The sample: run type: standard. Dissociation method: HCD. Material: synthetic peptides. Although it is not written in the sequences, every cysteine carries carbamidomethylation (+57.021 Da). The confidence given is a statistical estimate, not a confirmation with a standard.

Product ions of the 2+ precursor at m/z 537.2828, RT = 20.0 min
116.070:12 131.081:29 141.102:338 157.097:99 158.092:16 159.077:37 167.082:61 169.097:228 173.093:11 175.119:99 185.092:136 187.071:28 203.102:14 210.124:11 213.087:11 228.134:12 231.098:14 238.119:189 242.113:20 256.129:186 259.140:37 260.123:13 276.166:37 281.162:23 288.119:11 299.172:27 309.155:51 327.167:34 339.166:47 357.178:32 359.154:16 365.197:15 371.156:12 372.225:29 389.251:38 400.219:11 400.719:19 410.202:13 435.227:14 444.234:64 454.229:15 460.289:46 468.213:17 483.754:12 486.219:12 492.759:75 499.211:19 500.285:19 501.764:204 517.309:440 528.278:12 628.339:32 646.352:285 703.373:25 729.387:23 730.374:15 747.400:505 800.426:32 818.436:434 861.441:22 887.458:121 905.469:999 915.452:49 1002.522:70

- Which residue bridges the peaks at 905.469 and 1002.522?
  Difference 97.053, in line with proline (P) (residue mass 97.053).

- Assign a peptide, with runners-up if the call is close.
  APSATEGALTR
P(correct): 99%

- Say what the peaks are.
  175.119 is y1, 276.166 is y2, 389.251 is y3, 460.289 is y4, 517.309 is y5, 646.352 is y6, 747.400 is y7, 818.436 is y8, 905.469 is y9, 1002.522 is y10, 501.764 is y10²⁺, 169.097 is b2, 256.129 is b3, 327.167 is b4, 158.092 is y1-NH3, 259.140 is y2-NH3, 372.225 is y3-NH3, 500.285 is y5-NH3, 628.339 is y6-H2O, 729.387 is y7-H2O, 730.374 is y7-NH3, 365.197 is y7-H2O²⁺, 800.426 is y8-H2O, 400.719 is y8-H2O²⁺, 887.458 is y9-H2O, 444.234 is y9-H2O²⁺, 492.759 is y10-H2O²⁺, 238.119 is b3-H2O, 309.155 is b4-H2O, 410.202 is b5-H2O, 141.102 is a2, 228.134 is a3, 299.172 is a4, 528.278 is parent-H2O²⁺, 131.081 is internal SA-CO, 157.097 is internal PS-CO, 159.077 is internal SA, 167.082 is internal PS-H2O, 173.093 is internal AT, 185.092 is internal PS, 187.071 is internal EG, 203.102 is internal TE-CO, 213.087 is internal TE-H2O, 231.098 is internal TE, 242.113 is internal SAT-H2O, 260.123 is internal SAT, 288.119 is internal TEG, 357.178 is internal PSAT, 359.154 is internal ATEG, 486.219 is internal PSATE

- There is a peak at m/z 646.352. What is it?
  Ion: y6. m/z: 646.352. Corresponds to the last 6 residues (EGALTR), charge 1+.

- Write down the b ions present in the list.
  b2, b3 and b4.

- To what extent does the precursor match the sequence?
  The computed m/z is 537.2829; the error is therefore -0.2 ppm.

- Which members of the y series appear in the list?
  y1, y2, y3, y4, y5, y6, y7, y8, y9 and y10.